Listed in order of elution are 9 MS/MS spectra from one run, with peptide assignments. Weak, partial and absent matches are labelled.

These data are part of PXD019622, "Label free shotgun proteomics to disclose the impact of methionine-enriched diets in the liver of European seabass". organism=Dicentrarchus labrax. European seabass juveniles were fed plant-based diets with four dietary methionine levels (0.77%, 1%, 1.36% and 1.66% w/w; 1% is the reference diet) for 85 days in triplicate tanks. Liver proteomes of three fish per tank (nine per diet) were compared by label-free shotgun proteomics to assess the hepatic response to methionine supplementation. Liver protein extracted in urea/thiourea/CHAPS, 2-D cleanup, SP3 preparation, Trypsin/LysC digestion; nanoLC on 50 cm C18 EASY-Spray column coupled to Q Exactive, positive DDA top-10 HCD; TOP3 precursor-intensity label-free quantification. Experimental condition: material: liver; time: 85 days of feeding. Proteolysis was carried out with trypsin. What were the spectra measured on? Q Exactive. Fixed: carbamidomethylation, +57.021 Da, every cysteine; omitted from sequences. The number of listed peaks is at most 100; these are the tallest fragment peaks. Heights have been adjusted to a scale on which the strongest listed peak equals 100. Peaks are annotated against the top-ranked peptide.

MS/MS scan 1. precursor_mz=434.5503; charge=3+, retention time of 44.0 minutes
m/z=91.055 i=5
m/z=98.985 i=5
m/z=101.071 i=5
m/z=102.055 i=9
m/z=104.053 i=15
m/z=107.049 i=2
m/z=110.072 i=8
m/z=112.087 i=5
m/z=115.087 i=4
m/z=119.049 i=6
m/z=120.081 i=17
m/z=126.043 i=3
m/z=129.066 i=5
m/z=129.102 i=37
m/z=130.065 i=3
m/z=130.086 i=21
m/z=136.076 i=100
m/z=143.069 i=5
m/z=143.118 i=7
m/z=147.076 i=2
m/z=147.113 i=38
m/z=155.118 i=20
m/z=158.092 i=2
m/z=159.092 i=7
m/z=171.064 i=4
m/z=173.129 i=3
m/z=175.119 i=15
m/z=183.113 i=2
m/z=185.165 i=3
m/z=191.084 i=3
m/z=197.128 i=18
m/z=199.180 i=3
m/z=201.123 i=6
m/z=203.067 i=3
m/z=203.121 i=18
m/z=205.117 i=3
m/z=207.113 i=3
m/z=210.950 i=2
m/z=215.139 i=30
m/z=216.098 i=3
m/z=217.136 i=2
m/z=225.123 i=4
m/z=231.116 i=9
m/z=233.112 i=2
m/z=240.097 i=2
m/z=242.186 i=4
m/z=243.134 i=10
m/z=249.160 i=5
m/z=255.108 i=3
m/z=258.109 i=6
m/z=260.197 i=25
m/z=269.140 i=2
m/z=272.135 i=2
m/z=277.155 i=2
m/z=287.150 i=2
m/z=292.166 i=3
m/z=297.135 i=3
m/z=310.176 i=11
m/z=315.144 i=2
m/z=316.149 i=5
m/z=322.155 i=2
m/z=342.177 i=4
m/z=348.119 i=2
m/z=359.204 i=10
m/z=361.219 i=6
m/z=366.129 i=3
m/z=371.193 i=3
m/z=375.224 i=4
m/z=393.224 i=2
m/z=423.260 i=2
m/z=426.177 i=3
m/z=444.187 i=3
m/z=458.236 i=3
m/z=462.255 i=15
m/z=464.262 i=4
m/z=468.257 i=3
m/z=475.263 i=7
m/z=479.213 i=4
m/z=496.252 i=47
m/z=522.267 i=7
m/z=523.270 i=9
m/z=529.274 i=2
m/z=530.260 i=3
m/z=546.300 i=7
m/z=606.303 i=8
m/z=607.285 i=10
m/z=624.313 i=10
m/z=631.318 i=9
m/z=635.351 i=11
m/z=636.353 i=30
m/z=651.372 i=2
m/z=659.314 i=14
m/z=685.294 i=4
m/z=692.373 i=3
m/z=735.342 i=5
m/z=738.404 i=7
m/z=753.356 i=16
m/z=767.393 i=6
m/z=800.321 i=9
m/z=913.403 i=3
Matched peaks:
- y1, 147.113
- y2, 260.197
- y3, 375.224
- y4, 462.255
- y8 2+, 530.260
- b2, 243.134
- y1-H2O, 129.102
- y1-NH3, 130.086
- y2-H2O, 242.186
- b2-H2O, 225.123
- b4-H2O, 496.252
- b5-H2O, 659.314
- a1, 102.055
- a2, 215.139
- internal SDI, 316.149
- internal YSD-H2O, 348.119
- internal YSD, 366.129
- internal YSDI, 479.213
- immonium R-NH3, 112.087
- immonium Y, 136.076
Proposed sequence: ELDRYYSDIK, probability 90%

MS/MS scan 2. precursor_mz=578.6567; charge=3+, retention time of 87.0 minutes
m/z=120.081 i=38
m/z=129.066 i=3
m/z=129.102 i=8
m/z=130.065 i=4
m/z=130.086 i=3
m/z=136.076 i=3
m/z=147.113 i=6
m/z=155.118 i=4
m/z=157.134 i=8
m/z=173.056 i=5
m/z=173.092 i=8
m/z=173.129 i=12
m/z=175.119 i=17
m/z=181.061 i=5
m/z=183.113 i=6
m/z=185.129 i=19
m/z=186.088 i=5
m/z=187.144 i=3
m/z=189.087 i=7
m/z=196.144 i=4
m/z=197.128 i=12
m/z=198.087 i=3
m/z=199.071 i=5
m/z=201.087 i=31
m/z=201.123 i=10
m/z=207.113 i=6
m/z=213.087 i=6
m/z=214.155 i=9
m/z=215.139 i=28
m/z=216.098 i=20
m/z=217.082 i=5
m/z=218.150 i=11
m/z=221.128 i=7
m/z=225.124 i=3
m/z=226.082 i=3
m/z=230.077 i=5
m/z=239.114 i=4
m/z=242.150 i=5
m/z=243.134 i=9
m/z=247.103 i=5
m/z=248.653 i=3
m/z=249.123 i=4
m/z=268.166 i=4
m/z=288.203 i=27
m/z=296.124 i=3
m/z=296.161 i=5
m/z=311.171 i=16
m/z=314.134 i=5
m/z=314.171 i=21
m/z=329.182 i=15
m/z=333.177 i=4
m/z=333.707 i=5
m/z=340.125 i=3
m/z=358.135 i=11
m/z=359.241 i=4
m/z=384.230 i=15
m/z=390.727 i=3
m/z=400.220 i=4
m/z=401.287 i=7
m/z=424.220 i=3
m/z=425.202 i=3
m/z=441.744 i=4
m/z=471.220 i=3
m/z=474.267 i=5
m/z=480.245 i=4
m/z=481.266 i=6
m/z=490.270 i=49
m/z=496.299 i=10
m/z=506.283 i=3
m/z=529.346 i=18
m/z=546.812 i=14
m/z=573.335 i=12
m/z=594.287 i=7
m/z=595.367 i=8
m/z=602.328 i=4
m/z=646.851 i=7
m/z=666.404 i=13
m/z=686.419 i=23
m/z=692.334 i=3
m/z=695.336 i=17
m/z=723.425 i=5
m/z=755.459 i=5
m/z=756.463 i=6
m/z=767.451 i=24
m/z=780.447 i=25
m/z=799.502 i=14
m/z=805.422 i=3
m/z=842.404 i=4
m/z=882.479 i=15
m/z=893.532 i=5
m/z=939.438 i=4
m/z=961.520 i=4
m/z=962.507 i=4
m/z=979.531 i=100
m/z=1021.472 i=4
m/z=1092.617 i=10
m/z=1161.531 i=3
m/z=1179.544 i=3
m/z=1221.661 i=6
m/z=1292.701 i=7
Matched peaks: -
Proposed sequence: unidentified

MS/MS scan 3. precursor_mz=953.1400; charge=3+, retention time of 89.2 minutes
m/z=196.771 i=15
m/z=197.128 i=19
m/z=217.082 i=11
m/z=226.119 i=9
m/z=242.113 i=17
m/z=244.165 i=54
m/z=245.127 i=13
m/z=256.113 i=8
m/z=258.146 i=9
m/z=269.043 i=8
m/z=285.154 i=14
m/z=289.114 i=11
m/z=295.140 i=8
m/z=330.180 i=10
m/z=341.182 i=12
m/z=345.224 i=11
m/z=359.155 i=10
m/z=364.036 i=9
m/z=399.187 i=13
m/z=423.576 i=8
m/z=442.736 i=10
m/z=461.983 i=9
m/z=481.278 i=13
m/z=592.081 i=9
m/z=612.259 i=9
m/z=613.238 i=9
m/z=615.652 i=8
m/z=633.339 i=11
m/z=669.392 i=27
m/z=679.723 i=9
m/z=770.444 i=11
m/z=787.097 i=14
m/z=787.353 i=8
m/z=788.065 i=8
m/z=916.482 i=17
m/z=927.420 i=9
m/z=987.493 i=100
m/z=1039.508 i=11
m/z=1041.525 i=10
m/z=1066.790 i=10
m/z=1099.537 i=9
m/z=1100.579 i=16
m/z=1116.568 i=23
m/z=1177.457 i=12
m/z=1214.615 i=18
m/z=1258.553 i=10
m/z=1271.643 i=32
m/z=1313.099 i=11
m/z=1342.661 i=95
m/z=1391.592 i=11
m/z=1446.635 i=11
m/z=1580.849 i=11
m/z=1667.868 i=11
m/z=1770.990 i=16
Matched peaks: -
Proposed sequence: unidentified

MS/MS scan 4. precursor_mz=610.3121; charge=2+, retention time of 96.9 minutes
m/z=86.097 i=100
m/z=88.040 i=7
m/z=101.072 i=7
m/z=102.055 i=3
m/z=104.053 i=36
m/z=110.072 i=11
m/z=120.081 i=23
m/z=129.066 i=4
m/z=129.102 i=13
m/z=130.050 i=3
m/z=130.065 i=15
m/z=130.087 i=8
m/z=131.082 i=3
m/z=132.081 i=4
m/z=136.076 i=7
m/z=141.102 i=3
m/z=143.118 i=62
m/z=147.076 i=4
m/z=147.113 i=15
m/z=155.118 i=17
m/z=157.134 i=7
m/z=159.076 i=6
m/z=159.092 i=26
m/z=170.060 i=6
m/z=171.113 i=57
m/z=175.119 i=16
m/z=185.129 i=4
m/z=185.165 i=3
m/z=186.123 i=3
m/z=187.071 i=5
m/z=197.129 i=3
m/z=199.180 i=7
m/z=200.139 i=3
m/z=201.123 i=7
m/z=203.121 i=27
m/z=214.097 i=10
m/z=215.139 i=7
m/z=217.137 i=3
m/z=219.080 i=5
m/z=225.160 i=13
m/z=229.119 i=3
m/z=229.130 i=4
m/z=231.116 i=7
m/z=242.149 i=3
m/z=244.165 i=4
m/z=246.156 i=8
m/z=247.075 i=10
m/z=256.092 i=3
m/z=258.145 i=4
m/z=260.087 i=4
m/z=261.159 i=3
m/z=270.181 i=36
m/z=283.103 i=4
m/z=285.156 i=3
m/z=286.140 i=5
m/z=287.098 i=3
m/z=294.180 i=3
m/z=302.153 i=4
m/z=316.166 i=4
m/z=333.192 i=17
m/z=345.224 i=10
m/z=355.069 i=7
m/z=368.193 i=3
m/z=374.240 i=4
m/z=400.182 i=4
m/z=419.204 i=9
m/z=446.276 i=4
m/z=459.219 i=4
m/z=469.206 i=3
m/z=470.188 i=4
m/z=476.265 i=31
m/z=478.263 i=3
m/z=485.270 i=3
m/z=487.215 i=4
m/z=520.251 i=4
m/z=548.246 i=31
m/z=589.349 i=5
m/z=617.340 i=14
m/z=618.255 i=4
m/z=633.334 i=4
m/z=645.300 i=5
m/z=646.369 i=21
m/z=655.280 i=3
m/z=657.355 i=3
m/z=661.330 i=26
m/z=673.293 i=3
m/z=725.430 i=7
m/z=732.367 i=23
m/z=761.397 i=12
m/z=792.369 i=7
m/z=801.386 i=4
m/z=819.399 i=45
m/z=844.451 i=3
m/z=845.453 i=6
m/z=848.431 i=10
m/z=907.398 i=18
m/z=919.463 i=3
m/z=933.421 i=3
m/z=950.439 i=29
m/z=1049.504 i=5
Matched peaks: -
Proposed sequence: no confident match

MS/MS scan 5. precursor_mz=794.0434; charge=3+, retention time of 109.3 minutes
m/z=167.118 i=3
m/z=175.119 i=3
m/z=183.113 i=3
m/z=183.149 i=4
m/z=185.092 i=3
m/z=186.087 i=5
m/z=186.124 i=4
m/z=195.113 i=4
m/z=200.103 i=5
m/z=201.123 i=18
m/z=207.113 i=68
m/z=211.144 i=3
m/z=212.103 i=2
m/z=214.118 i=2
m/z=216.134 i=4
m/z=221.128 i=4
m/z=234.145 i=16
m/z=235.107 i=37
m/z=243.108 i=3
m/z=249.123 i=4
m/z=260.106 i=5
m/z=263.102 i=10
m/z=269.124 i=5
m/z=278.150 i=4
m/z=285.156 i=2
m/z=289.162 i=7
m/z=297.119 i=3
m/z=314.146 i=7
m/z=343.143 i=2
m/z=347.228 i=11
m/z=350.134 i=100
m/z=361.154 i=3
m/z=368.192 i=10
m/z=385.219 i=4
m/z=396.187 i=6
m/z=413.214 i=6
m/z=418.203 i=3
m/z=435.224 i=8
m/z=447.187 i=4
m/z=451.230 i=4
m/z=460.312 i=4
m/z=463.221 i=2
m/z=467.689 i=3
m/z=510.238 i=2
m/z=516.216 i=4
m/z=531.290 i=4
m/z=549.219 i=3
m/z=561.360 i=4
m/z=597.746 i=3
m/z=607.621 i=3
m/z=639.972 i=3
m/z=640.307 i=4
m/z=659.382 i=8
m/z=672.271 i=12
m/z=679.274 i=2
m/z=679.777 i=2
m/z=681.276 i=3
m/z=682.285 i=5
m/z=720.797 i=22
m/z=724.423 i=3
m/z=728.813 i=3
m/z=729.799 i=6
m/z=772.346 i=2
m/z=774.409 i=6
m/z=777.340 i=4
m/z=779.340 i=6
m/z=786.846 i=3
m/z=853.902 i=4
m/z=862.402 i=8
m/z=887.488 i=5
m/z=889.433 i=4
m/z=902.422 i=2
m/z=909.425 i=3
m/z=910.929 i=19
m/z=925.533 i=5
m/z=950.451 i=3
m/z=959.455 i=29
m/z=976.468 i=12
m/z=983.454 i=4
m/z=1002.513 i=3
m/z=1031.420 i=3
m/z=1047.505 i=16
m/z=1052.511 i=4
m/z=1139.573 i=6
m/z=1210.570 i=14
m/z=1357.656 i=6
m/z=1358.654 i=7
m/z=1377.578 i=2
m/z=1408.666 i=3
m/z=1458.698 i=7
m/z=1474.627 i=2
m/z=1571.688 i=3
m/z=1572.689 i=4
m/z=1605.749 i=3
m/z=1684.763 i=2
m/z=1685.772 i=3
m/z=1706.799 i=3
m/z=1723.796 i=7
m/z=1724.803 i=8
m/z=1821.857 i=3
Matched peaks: -
Proposed sequence: no confident match

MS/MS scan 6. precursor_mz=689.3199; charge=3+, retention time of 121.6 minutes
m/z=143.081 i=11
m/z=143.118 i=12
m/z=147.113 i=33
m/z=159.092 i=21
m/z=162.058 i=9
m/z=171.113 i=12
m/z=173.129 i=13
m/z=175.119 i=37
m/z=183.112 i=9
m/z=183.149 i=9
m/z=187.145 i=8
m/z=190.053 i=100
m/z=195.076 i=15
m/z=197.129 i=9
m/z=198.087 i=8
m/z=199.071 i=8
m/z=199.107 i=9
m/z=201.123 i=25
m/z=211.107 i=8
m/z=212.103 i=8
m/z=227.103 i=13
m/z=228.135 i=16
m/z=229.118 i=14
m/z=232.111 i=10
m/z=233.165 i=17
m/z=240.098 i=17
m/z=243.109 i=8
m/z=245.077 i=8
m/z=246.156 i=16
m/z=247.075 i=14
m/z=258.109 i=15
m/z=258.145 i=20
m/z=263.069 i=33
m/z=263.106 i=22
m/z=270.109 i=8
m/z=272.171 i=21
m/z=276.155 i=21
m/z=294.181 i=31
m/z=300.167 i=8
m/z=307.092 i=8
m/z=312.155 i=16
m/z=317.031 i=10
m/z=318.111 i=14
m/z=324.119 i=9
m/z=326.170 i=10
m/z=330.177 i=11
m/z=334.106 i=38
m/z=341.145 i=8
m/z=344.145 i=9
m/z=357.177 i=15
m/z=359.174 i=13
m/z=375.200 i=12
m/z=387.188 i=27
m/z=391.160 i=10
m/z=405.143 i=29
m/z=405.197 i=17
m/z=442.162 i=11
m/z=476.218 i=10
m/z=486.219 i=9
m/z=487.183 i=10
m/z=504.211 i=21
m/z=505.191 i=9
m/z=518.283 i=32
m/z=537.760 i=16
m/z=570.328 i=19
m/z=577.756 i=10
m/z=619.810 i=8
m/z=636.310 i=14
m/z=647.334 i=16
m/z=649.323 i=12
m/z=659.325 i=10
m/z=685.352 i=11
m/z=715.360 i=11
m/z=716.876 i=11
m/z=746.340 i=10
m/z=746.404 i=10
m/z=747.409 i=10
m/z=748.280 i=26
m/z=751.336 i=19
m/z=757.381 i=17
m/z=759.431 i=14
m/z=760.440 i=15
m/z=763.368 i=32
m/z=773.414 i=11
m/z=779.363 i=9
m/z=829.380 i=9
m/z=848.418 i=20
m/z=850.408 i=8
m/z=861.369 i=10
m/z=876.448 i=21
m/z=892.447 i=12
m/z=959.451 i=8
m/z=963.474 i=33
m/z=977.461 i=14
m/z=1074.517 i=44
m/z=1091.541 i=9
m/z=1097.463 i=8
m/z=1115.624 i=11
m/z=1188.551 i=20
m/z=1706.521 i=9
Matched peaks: -
Proposed sequence: unidentified
Seems to contain ions of: ISHGGLEEGKPVDLLLSCVDNFEAR (4+, m/z 689.60): y1 175.119, b2 201.123, y2 246.156, y3 375.200, y5 636.310, y6 751.336, y7 850.408, y9 1097.463

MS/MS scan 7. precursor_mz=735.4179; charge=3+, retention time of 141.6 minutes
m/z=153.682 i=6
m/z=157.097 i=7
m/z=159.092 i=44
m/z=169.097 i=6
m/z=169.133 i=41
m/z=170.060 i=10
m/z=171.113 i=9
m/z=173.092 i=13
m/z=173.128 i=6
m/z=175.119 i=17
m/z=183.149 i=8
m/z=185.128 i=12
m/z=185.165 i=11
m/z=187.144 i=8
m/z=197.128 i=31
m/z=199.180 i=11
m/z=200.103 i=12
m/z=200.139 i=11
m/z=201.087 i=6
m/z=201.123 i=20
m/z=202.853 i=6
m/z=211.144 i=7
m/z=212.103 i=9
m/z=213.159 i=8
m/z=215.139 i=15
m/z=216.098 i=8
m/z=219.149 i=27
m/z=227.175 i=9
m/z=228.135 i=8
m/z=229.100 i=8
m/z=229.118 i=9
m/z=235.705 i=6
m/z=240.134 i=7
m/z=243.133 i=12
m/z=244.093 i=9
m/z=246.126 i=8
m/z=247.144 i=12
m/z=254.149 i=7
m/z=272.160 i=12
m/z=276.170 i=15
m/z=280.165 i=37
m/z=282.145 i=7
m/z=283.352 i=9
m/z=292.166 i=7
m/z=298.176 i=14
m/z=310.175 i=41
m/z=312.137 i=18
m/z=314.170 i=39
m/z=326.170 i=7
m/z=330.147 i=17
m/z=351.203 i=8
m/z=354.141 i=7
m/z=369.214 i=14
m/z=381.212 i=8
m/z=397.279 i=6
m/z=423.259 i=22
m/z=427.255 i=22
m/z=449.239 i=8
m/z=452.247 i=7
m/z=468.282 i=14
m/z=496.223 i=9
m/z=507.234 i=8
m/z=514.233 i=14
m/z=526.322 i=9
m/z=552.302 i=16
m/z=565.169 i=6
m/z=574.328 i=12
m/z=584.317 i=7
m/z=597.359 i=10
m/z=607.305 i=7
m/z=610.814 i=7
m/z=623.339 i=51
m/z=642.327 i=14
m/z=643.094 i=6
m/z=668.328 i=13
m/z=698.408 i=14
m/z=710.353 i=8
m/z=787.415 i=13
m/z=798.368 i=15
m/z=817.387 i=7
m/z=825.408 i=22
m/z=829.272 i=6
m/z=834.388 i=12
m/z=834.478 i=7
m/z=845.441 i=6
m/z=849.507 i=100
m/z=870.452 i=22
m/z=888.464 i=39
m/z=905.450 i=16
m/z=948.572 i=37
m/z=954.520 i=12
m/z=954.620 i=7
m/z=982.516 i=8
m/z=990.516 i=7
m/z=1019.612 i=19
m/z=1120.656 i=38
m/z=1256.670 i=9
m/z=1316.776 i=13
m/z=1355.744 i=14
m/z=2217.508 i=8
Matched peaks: -
Proposed sequence: not identified

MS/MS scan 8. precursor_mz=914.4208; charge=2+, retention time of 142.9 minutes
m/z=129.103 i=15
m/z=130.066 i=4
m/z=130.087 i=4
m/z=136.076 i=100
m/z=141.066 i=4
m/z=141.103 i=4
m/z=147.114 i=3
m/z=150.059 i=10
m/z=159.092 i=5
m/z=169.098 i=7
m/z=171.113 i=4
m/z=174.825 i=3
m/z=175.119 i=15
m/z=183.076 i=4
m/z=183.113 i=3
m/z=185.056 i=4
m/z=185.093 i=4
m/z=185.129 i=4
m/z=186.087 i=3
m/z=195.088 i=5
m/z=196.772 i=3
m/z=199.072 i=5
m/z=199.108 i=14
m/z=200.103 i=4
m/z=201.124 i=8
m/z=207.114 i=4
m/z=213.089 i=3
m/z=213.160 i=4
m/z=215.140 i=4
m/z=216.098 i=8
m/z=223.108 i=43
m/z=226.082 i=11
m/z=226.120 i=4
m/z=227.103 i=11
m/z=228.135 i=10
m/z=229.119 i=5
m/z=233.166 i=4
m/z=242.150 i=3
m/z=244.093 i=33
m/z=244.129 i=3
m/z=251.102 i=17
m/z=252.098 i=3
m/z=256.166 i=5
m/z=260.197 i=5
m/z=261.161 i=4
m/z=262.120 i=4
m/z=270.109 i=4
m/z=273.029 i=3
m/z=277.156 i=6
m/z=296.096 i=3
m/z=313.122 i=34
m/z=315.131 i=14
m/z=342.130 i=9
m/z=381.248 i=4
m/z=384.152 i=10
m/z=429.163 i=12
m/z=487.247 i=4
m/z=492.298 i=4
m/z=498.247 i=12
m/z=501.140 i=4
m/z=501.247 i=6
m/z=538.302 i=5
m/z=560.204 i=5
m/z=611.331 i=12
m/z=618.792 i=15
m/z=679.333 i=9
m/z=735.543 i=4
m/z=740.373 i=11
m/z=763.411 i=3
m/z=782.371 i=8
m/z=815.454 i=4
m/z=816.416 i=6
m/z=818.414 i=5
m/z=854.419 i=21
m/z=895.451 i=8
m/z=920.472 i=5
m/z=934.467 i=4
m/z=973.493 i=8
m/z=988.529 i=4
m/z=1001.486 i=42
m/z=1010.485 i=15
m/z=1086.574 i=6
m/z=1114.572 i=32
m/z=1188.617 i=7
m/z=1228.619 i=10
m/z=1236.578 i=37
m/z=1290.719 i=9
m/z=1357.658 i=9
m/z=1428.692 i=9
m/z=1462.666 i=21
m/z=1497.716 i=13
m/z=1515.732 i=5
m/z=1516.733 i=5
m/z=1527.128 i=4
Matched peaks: -
Proposed sequence: no confident match

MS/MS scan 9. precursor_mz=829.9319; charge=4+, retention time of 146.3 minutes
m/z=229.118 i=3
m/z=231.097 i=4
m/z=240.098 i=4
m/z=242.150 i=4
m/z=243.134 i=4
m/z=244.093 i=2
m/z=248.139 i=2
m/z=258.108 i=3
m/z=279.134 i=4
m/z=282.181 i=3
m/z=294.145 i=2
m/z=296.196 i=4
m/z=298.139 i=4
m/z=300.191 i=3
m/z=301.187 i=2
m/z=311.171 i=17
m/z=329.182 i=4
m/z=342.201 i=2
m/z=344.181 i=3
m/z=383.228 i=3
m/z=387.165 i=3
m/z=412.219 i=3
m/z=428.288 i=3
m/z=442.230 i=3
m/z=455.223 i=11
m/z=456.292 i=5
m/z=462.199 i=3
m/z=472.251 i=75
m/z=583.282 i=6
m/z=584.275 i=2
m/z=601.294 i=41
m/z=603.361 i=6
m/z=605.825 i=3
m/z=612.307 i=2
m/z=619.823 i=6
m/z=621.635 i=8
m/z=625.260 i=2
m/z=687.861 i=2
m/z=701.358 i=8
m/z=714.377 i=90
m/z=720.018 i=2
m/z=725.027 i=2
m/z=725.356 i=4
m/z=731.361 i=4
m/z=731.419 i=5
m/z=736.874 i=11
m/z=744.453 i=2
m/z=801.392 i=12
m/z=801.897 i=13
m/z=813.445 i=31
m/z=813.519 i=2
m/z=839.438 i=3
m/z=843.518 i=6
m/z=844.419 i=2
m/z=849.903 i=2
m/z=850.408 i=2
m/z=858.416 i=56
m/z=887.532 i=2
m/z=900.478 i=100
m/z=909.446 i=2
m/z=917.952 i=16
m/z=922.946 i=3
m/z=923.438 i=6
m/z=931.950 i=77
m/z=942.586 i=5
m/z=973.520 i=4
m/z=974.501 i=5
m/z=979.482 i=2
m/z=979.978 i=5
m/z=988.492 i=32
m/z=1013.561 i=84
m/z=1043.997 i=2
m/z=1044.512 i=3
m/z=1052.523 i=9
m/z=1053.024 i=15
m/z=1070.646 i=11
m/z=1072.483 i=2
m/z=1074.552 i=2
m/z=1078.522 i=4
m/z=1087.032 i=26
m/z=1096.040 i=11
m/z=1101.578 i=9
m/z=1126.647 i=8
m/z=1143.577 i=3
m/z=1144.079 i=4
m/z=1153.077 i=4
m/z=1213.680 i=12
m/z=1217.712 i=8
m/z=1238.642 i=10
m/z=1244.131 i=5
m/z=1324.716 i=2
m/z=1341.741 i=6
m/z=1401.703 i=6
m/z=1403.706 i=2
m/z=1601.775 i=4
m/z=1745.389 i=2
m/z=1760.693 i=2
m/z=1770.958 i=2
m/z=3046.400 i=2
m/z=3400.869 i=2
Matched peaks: -
Proposed sequence: no peptide assigned